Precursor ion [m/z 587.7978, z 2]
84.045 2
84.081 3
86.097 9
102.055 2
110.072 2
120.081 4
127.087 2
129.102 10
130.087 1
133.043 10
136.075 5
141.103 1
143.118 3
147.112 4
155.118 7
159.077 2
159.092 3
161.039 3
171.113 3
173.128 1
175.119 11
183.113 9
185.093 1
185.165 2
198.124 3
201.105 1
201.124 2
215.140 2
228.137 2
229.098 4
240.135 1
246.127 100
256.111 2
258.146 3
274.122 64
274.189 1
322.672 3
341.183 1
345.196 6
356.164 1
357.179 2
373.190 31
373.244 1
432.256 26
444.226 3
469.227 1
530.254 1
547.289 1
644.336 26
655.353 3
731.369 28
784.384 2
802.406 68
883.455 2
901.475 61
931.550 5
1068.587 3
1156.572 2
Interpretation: C(cam)LVASPDGTVR, probability 0.99
Modifications: carbamidomethylation on C1; Formula: C48H83N15O17S; Monoisotopic mass: 1173.5812 Da; Error: -0.1 ppm
Peak identities: {"86.10": "imm L/I", "133.04": "a1", "143.12": "internal VA-28", "159.08": "internal AS", "171.11": "internal VA", "173.13": "internal TV-28", "175.12": "y1", "183.11": "internal TV-18", "185.09": "internal SP", "201.12": "internal TV", "240.14": "internal VAS-18", "246.13": "a2", "256.11": "b2-18", "258.15": "internal VAS", "274.12": "b2", "274.19": "y2", "322.67": "y6^2", "345.20": "a3", "357.18": "y7-18^2", "373.19": "b3", "432.26": "y4", "444.23": "b4", "530.25": "y5-17", "547.29": "y5", "644.34": "y6", "731.37": "y7", "802.41": "y8", "901.48": "y9"}

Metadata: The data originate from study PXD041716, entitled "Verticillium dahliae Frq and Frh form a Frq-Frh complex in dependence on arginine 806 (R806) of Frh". Sampled organism(s): Verticillium dahliae JR2. Sample details: strain: JR2; material: mycelium; medium: simulated xylem medium; time: 2 days; extract: GFP pull-down eluate. Digestion was done with trypsin. Instrument of acquisition: Q Exactive HF. Charge deconvolution was applied to those fragments whose charge was readable.